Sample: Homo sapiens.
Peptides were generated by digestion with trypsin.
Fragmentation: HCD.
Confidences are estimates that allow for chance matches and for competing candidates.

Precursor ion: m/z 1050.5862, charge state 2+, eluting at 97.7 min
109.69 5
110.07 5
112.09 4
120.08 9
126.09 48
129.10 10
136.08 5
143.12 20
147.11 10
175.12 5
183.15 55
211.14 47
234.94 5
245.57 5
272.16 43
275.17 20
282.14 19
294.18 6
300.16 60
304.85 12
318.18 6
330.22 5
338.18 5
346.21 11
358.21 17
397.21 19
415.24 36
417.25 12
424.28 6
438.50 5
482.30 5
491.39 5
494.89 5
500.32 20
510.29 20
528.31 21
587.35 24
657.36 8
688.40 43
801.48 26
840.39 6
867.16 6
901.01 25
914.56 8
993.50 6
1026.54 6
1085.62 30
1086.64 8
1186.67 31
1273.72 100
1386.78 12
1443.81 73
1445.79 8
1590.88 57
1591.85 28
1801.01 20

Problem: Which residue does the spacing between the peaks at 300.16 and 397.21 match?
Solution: A residue mass of 97.05, that of proline (P), matches the observed gap of 97.05.

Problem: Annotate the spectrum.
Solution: 120.08 -> F immonium, 129.10 -> y1-H2O, 143.12 -> a1, 147.11 -> y1, 183.15 -> internal PL-CO, 211.14 -> internal PL, 272.16 -> a2, 275.17 -> y3, 282.14 -> b2-H2O, 300.16 -> b2, 346.21 -> y4, 358.21 -> internal PLF, 397.21 -> b3, 415.24 -> internal PLFG, 417.25 -> y5, 510.29 -> b4, 528.31 -> internal PLFGI, 587.35 -> y7, 657.36 -> b5, 688.40 -> y8, 801.48 -> y9, 901.01 -> y19++, 914.56 -> y10, 1085.62 -> y12, 1186.67 -> y13, 1273.72 -> y14, 1386.78 -> y15, 1443.81 -> y16, 1590.88 -> y17, 1801.01 -> y19

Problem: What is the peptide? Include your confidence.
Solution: (ac)-KEPLFGISTGNLITGLAAGAK - 0.95

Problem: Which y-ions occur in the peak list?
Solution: y1, y3, y4, y5, y7, y8, y9, y10, y12, y13, y14, y15, y16, y17 and y19.